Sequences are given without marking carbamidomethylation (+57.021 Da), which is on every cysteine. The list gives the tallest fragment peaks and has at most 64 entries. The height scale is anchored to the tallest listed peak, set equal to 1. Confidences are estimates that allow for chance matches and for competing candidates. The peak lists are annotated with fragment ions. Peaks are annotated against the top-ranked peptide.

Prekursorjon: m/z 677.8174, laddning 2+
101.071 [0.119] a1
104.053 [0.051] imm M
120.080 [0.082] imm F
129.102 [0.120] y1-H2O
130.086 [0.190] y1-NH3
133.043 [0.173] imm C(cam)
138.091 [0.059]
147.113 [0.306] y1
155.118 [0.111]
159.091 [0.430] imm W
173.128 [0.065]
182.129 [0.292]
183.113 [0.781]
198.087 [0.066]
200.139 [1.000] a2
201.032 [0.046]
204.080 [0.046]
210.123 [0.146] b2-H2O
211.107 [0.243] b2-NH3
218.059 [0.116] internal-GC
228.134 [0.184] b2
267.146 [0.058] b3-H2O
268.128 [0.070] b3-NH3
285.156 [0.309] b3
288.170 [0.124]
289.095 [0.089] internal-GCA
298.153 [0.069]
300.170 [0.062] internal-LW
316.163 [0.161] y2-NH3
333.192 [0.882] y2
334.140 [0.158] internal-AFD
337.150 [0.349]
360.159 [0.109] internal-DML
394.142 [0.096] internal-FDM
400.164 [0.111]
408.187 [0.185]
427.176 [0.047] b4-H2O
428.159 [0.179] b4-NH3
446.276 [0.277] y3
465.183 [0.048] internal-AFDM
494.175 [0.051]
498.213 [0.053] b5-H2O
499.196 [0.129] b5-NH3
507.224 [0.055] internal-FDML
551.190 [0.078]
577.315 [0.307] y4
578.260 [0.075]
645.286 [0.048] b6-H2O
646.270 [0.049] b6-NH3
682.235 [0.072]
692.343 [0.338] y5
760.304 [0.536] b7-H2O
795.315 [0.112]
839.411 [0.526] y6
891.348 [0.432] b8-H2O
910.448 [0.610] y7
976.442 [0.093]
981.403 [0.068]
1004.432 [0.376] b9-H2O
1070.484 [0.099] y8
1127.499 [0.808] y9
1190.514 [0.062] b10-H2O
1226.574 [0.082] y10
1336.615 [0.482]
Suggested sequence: QVGCAFDMLWK, 0.99
Elemental formula: C61H91N15O16S2
Precursor error: -0.5 ppm
Observed mass: 1353.620 Da
Residues whose order the peaks leave open: none

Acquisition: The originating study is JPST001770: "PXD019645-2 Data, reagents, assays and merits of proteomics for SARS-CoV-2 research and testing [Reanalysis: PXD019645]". The digesting enzyme was trypsin. Analysis was carried out on Orbitrap Fusion Lumos.